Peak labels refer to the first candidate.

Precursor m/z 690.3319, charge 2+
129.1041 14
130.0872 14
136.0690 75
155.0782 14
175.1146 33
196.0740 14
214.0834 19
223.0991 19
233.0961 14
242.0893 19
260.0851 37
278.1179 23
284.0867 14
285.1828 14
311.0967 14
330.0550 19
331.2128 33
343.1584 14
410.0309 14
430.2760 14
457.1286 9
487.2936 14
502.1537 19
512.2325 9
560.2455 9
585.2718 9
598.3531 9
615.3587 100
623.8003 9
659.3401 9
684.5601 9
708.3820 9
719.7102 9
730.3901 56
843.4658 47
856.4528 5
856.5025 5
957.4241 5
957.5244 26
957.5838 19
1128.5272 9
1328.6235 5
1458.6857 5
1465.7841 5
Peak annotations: 175.1146: y1 +R; 331.2128: y3 +GV; 430.2760: y4 +V; 487.2936: y5 +G; 615.3587: y6 +Q; 730.3901: y7 +D; 843.4658: y8 +I; 957.5244: y9 +N; 260.0851: b3 +DGS; 598.3531: y6-NH3; 623.8003: y12-H2O²⁺; 278.1179: int. YN; 343.1584: int. NID
Call: DGSYNIDQGVGVR
Confidence: 99%
Chemical formula: C57H90N18O22 | Calculated monoisotopic mass: 1378.6477 Da | Precursor error: +1.1 ppm | Intensity explained: 49% | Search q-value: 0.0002

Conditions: The digestion used trypsin.